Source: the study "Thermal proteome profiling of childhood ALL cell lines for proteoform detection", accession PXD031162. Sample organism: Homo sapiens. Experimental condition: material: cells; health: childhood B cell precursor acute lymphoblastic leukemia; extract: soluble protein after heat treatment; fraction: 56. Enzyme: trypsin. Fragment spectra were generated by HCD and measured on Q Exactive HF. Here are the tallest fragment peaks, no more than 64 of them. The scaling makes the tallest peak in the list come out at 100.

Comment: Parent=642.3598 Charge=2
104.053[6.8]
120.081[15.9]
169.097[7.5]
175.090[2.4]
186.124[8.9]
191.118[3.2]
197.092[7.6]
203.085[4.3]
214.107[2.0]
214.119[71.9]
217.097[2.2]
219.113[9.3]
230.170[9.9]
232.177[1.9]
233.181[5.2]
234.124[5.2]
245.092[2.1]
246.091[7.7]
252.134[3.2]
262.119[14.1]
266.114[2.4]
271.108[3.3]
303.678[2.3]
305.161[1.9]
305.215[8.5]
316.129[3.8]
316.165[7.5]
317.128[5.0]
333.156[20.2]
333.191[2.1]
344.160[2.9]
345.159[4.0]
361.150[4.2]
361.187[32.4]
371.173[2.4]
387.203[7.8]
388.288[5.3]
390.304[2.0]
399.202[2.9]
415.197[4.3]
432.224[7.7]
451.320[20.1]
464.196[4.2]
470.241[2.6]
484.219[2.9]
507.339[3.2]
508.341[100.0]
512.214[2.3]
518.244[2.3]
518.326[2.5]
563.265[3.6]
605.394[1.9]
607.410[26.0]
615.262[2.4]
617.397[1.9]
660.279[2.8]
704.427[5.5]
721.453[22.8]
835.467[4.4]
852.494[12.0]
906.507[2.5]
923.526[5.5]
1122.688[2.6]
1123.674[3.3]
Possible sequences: {"VNFAMNVGK(+304.21)": 0.99}
PTMs: a TMTpro tag on K9 | Formula: C51[13C]7H95N13[15N]2O15S | Theoretical neutral mass: 1282.7028 Da | Error: +1.7 ppm | Share of listed intensity explained: 81% | Bond coverage: 7 of 8 | Protein match: Pyruvate kinase PKM (PKM, P14618) | Residues: 490-498 | Taxon: Homo sapiens
Peak annotations: {"immonium M": 104.05, "immonium F": 120.08, "internal-AM-CO": 175.09, "a2": 186.12, "internal-FA-CO": 191.12, "b2-NH3": 197.09, "internal-AM": 203.09, "b2": 214.12, "internal-FA": 219.11, "internal-NF-CO": 234.12, "internal-MN": 246.09, "internal-NF": 262.12, "cleaved tag": 305.22, "internal-AMN": 317.13, "internal-NFA": 333.16, "a3": 333.19, "b3-NH3": 344.16, "internal-MNV": 345.16, "b3": 361.19, "b4-NH3": 415.20, "b4": 432.22, "y1": 451.32, "internal-NFAM": 464.20, "y2": 508.34, "b5": 563.27, "y3": 607.41, "b6-NH3": 660.28, "y4-NH3": 704.43, "y4": 721.45, "y5-NH3": 835.47, "y5": 852.49, "y6-NH3": 906.51, "y6": 923.53}